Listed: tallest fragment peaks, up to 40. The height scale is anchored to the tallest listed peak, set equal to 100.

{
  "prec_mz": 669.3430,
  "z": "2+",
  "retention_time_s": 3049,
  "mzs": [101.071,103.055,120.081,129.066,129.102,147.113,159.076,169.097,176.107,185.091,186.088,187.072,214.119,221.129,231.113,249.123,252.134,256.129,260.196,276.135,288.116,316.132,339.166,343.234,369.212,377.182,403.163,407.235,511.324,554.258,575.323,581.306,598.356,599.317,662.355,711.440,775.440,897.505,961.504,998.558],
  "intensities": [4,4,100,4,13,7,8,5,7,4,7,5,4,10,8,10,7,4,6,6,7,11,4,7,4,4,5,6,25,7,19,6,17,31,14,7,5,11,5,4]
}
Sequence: GAFTGEISPAM[+15.9949]LK
Match confidence: 99%
Runners-up: none found
Mass error: +1.3 ppm
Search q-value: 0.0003
Protein match: Triosephosphate isomerase (Tpi, P29613)
Protein's organism: Drosophila melanogaster
Observed mass: 1336.671 Da
Fragment ions: 101.071 is a2 | 120.081 is immonium F | 129.066 is b2 | 129.102 is y1-H2O | 147.113 is y1 | 159.076 is int. TG | 169.097 is int. PA | 185.091 is int. SP | 187.072 is int. GE | 221.129 is int. FT-CO | 231.113 is int. FT-H2O | 249.123 is int. FT | 256.129 is int. SPA | 260.196 is y2 | 276.135 is b3 | 316.132 is int. PAM[+15.9949] | 343.234 is y3-CH4SO | 369.212 is int. ISPA | 377.182 is b4 | 403.163 is int. SPAM[+15.9949] | 407.235 is y3 | 511.324 is y5-CH4SO | 575.323 is y5 | 598.356 is y6-CH4SO | 662.355 is y6 | 711.440 is y7-CH4SO | 775.440 is y7 | 897.505 is y9-CH4SO | 961.504 is y9 | 998.558 is y10-CH4SO

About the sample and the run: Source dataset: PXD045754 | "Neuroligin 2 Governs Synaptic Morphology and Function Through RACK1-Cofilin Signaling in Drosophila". Origin (species): Drosophila melanogaster. Experimental condition: extract: affinity pull-down. The peptides result from digestion with trypsin. Instrument: Q Exactive; fragmentation: HCD.